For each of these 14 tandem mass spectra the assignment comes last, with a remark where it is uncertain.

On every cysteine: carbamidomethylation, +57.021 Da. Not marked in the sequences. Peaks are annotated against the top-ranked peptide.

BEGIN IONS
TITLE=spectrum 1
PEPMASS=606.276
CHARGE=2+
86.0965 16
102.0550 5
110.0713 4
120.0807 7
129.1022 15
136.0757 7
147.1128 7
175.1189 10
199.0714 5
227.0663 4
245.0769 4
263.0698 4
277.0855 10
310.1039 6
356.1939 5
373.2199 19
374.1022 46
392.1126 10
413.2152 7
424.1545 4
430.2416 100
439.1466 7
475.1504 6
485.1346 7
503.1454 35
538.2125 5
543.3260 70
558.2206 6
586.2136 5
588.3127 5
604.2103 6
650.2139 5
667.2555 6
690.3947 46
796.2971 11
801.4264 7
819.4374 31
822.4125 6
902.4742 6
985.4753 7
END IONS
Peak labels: 86.0965: immonium L/I; 102.0550: a1; 120.0807: immonium F; 175.1189: y1; 227.0663: b2-H2O; 245.0769: b2; 263.0698: internal-DM(ox); 277.0855: internal-M(ox)E; 356.1939: y3-NH3; 373.2199: y3; 374.1022: b3-H2O; 392.1126: b3; 413.2152: y4-NH3; 424.1545: internal-M(ox)EF; 430.2416: y4; 503.1454: b4-H2O; 543.3260: y5; 650.2139: b5-H2O; 690.3947: y6; 801.4264: y7-H2O; 819.4374: y7; 902.4742: y8-CH4SO
Plausible peptides:
* EDM(ox)EFLGPTR via the M+1 peak | almost certain
Observed mass: 1210.537 Da (M+1 peak)

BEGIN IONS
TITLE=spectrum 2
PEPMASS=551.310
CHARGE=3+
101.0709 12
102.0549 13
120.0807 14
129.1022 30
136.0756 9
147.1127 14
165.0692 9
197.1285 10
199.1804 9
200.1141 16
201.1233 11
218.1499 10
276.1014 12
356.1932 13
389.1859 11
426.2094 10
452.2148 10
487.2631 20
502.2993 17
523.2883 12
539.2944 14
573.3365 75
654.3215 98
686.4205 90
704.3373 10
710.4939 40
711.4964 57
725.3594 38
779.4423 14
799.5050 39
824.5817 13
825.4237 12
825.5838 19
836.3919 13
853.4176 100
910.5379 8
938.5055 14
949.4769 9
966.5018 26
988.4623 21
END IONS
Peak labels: no ion series assigned
Plausible peptides: no confident match
Observed mass: 1650.908 Da

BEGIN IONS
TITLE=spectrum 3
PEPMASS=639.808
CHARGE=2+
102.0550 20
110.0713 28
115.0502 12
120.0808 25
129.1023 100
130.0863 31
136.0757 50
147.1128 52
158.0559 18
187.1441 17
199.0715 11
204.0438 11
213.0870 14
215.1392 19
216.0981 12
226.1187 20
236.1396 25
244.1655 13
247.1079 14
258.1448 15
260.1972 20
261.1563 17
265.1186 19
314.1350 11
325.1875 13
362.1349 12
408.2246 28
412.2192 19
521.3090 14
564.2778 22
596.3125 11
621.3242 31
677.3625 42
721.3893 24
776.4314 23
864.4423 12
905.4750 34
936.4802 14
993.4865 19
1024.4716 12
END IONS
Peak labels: 102.0550: immonium E; 120.0808: immonium F; 129.1023: y1-H2O; 130.0863: y1-NH3; 147.1128: y1; 261.1563: y2; 408.2246: y3; 521.3090: y4; 721.3893: y6; 936.4802: y8
Plausible peptides:
* (ac)-NANSQAEIFNK via the M+1 peak | more likely than not
* (ac)-NAN(deam)SQAEIFNK | less likely
* (ac)-N(deam)ANSQAEIFNK | less likely
Observed mass: 1277.601 Da (M+1 peak)

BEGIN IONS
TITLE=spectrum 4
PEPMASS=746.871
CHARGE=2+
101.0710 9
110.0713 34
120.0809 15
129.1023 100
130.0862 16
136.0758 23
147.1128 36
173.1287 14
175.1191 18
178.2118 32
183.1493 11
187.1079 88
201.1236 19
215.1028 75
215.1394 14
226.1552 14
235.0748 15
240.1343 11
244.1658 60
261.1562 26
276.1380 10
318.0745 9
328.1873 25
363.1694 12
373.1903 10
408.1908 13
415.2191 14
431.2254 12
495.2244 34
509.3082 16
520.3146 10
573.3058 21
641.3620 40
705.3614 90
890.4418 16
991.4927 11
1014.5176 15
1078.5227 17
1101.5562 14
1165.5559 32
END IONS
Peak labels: 101.0710: immonium Q; 173.1287: internal-LS-CO; 187.1079: a2; 201.1236: internal-LS; 215.1028: b2; 235.0748: internal-SM(ox); 261.1562: y2; 276.1380: internal-M(ox)K; 328.1873: b3; 363.1694: internal-SM(ox)K; 408.1908: y3; 415.2191: b4; 431.2254: y4-CH4SO; 495.2244: y4; 573.3058: internal-PISM(ox)K; 641.3620: y6-CH4SO; 705.3614: y6; 890.4418: y8; 991.4927: y9; 1014.5176: y10-CH4SO; 1078.5227: y10; 1101.5562: y11-CH4SO; 1165.5559: y11
Plausible peptides:
* DVLSSTGQPISM(ox)KN | almost certain
Observed mass: 1491.727 Da

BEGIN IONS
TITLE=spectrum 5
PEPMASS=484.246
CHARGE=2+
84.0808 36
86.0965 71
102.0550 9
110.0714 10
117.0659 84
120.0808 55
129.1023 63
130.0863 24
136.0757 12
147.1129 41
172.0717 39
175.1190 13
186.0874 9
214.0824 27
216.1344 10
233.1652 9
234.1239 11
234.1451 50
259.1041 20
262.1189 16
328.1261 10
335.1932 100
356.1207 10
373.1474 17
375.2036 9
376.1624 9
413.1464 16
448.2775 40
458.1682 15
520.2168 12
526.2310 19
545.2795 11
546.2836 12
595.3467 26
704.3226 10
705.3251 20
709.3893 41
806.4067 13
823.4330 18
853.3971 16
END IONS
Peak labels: 84.0808: immonium K-NH3; 86.0965: immonium L/I; 120.0808: immonium F; 129.1023: y1-H2O; 130.0863: y1-NH3; 147.1129: y1; 216.1344: y2-H2O; 234.1239: internal-NF-CO; 234.1451: y2; 262.1189: internal-NF; 335.1932: y3; 375.2036: internal-NFL; 709.3893: y6; 806.4067: y7-NH3; 823.4330: y7
Plausible peptides:
* (ac)-TNFLNTSK via the M+1 peak | highly likely
Observed mass: 966.477 Da (M+1 peak)

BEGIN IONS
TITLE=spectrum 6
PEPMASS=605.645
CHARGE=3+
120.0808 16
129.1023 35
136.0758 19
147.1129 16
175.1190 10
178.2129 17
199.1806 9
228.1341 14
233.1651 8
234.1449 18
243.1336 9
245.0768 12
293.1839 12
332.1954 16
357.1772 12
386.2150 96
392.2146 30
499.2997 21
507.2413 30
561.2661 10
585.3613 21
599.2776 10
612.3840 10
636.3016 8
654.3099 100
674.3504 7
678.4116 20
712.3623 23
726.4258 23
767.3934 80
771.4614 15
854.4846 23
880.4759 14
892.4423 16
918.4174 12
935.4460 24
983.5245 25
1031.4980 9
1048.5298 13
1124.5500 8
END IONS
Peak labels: no ion series assigned
Plausible peptides: not identified
Observed mass: 1813.913 Da

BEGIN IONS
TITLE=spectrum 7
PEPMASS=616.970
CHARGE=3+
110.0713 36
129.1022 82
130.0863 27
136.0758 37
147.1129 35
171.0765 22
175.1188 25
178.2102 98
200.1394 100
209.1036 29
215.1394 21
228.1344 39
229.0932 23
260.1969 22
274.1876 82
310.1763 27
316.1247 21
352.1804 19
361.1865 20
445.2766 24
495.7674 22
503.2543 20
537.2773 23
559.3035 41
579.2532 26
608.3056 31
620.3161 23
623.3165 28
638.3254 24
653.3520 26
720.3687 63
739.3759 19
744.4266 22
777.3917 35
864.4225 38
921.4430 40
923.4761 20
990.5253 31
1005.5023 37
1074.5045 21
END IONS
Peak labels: no ion series assigned
Plausible peptides: unassigned
Observed mass: 1847.888 Da

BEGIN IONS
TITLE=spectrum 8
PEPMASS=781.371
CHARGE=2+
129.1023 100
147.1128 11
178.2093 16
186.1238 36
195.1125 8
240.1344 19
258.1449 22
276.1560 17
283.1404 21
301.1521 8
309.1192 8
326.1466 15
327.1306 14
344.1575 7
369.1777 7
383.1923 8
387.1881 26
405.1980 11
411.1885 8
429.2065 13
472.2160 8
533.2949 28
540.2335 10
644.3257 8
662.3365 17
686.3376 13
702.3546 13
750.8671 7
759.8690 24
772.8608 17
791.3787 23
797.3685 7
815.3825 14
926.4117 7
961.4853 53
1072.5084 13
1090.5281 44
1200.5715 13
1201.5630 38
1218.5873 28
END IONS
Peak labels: 129.1023: y1-H2O; 147.1128: y1; 186.1238: internal-GK; 258.1449: y2-H2O; 276.1560: y2; 387.1881: y3-H2O; 405.1980: y3; 533.2949: y4; 644.3257: y5-H2O; 662.3365: y5; 702.3546: y12 2+; 791.3787: y6; 961.4853: y8; 1072.5084: y9-H2O; 1090.5281: y9; 1200.5715: y10-H2O; 1201.5630: y10-NH3; 1218.5873: y10
Plausible peptides:
* (ac)-DGKQEGIEEKEEK via the M+1 peak | highly likely
Observed mass: 1560.727 Da (M+1 peak)

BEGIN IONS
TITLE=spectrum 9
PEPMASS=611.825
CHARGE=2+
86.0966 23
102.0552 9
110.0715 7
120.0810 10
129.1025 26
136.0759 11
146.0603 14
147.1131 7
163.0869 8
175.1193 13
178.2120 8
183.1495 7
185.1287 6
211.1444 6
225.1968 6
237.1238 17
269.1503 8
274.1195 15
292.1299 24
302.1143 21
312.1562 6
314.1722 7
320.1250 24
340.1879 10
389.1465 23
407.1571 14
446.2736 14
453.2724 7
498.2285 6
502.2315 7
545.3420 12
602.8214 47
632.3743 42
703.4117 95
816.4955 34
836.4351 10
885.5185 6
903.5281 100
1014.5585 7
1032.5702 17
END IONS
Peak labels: no ion series assigned
Plausible peptides: not identified
Observed mass: 1221.635 Da

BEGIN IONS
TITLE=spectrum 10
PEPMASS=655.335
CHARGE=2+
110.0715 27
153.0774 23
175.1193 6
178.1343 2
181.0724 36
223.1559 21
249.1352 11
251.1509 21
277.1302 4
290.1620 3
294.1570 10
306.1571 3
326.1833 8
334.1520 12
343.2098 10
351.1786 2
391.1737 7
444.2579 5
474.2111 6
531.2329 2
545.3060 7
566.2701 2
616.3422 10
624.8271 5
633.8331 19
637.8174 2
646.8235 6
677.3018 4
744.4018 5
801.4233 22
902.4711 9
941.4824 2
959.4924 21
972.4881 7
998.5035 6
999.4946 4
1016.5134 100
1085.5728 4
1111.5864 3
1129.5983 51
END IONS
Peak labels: 110.0715: immonium H; 175.1193: y1; 326.1833: y3-NH3; 343.2098: y3; 444.2579: y4; 545.3060: y5; 616.3422: y6; 744.4018: y7; 801.4233: y8; 902.4711: y9; 941.4824: y10-H2O; 959.4924: y10; 998.5035: y11-H2O; 999.4946: y11-NH3; 1016.5134: y11; 1111.5864: y12-H2O; 1129.5983: y12
Plausible peptides:
* (ac)-HLGGTGQATTPAR via the M+1 peak | highly likely
Observed mass: 1308.655 Da (M+1 peak)

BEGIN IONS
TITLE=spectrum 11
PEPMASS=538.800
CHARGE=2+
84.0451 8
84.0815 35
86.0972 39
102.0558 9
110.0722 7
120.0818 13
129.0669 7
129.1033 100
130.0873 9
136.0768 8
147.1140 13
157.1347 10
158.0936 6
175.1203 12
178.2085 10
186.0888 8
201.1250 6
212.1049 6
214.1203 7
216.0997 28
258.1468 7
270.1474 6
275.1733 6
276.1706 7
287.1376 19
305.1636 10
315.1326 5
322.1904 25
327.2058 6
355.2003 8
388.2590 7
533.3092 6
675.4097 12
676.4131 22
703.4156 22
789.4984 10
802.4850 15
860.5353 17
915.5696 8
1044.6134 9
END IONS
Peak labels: no ion series assigned
Plausible peptides: no peptide assigned
Observed mass: 1075.585 Da

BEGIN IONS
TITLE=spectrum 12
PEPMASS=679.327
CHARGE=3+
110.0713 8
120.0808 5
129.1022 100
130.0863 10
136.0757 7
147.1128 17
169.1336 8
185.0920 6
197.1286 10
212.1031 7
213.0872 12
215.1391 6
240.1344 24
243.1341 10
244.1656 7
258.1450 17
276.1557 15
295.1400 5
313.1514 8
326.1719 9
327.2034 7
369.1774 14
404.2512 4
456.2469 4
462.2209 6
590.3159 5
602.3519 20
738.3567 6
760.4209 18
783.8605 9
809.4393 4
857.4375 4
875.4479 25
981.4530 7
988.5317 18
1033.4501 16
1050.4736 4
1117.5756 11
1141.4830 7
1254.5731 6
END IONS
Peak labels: no ion series assigned
Plausible peptides: not identified
Observed mass: 2034.959 Da

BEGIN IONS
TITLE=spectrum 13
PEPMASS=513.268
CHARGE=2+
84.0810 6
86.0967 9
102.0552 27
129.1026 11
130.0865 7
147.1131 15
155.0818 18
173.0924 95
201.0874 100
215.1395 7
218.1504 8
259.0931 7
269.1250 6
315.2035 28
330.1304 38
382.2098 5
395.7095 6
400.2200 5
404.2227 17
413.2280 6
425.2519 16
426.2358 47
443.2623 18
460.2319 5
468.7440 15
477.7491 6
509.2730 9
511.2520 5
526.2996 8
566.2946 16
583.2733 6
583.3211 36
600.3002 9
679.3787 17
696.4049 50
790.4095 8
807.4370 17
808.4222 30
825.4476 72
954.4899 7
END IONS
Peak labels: no ion series assigned
Plausible peptides: unidentified
Observed mass: 1024.521 Da

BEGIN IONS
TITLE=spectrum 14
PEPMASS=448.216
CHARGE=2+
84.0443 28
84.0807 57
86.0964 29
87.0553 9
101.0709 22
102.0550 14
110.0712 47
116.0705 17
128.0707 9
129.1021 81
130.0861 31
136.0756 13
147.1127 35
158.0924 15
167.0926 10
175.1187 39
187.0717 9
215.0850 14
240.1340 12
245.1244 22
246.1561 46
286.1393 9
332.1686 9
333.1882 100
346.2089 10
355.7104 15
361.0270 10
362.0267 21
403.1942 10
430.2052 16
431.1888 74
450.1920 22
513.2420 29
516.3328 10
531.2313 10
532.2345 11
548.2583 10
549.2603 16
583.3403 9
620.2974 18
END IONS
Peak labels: no ion series assigned
Plausible peptides: unknown
Observed mass: 894.417 Da

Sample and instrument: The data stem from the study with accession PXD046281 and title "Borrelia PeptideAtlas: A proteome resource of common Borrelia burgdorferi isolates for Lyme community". The biological material was derived from Borreliella burgdorferi.